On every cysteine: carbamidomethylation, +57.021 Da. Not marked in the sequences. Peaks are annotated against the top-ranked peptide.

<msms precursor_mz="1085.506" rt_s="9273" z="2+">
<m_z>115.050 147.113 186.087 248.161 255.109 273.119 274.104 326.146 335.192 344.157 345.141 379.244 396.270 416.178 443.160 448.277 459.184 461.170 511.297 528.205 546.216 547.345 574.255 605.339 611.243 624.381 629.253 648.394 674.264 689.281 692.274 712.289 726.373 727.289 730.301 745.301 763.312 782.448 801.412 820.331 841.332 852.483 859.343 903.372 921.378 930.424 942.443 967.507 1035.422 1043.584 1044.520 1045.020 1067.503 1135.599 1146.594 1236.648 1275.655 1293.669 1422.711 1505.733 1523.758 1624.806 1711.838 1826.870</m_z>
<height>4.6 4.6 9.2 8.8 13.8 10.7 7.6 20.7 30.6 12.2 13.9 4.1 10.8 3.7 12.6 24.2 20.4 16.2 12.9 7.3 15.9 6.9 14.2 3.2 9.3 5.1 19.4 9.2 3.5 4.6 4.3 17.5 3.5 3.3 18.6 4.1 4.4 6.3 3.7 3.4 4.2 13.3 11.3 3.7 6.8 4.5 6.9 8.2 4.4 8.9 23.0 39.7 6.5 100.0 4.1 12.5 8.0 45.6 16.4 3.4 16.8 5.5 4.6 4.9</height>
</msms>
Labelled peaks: {"y1+ +K": 147.113, "y2+ +T": 248.161, "y3+ +S": 335.192, "y4+ +L": 448.277, "y5+ +V": 547.345, "y6+ +T": 648.394, "y8+ +GF": 852.483, "y9+ +D": 967.507, "y11+ +PA": 1135.599, "y12+ +T": 1236.648, "y13+ +G": 1293.669, "y14+ +E": 1422.711, "y15+ +T": 1523.758, "y16+ +T": 1624.806, "y17+ +S": 1711.838, "y18+ +D": 1826.870, "b1+ +[+43.0058]-A": 115.050, "b2+ +A": 186.087, "b3+ +S": 273.119, "b4+ +A": 344.157, "b5+ +D": 459.184, "b6+ +S": 546.216, "b11+": 1035.422, "y13-H2O+": 1275.655, "b3-H2O+": 255.109, "b4-H2O+": 326.146, "b6-H2O+": 528.205, "b7-H2O+": 629.253, "b8-H2O+": 730.301, "b9-H2O+": 859.343, "int. SAD": 274.104, "int. ASAD": 345.141}
Matches:
1. [+43.0058]-AASADSTTEGTPADGFTVLSTK (confidence 0.90)
Modifications: carbamylation on the N-terminus
Chemical formula: C90H144N24O38
Explained intensity: 66%
Source protein: Core histone macro-H2A.1 (MACROH2A1, O75367)
Location: 168-189
Measured neutral mass: 2168.997 Da

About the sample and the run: The sample was obtained from Homo sapiens. Experimental condition: material: cells; strain: 143B.TK- and its rho0 derivative (mixed); method: SILAC labelling, Q Exactive; silac mix: rho0 cells versus parental 143B.TK- cells. The peptides result from digestion with trypsin. Fragmentation used: HCD.